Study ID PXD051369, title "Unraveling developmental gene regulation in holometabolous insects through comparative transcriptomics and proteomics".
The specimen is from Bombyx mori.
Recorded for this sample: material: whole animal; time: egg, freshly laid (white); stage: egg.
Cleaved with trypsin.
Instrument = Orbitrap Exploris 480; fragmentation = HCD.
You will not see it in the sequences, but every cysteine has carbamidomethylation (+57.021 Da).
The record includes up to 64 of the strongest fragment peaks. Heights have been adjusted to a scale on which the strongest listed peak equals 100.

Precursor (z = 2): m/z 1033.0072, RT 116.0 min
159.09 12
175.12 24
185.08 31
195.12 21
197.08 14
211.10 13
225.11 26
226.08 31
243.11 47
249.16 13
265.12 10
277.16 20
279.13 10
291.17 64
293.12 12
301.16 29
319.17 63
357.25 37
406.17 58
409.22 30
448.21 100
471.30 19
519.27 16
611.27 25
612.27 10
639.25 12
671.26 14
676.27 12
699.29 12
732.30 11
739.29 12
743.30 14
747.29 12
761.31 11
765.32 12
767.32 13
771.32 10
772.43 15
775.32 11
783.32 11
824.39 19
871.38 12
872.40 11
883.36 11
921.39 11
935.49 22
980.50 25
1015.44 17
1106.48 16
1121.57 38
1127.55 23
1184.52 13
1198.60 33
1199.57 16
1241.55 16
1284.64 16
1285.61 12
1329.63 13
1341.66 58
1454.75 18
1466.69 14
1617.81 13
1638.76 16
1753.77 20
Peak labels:
  159.09 immonium W
  291.17 a2
  301.16 b2-H2O
  319.17 b2
  357.25 y3
  448.21 b3
  471.30 y4
  611.27 b4
  772.43 y7
  935.49 y8
  1121.57 y9
  1284.64 y10
  1341.66 y11
  1454.75 y12
  1617.81 y13
Suggested sequence: (+42.01)-LYEYLGYWYTEANPLK [85%] / something unlisted [15%]
Modifications: acetylation on the N-terminus
Monoisotopic mass: 2063.9880 Da
Share of listed intensity explained: 38%
Cleavages seen: 10 of 15
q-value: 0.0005
Neutral mass: 2064.000 Da